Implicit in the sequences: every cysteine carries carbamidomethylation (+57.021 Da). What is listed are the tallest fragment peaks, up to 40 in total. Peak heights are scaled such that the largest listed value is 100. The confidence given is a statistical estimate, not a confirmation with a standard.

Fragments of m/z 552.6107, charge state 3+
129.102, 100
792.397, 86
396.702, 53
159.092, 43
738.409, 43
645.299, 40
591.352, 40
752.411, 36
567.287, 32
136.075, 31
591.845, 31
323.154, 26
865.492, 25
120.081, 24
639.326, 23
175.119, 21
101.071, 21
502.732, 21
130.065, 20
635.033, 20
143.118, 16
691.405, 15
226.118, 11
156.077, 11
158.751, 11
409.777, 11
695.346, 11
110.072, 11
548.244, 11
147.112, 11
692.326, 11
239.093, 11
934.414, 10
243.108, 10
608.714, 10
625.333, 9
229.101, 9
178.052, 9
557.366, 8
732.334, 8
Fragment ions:
156.077  y1
243.108  y2
548.244  y5
645.299  y6
323.154  y6(2+)
732.334  y7
625.333  b7
738.409  b8
110.072  immonium H
136.075  immonium Y
159.092  immonium W
Peptide: KASPPSGLWSPAYASH - very likely, 90%
Molecular formula: C76H110N20O22; Explained intensity: 26%; Backbone bonds with an ion: 7 of 15; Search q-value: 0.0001; From protein: Nuclear pore membrane glycoprotein 210 (NUP210, Q8TEM1); Protein's organism: Homo sapiens; Precursor neutral mass: 1654.810 Da

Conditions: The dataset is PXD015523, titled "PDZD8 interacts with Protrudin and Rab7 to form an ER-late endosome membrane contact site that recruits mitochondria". Species sampled: Homo sapiens. The sample: strain: HCT116; material: cells; treatment: DSP crosslinking; extract: immunoprecipitation, on-bead tryptic digest. Enzymatic digestion was performed using trypsin. Which instrument? Q Exactive Plus. The software merged each recognised isotope cluster into one peak at charge 1.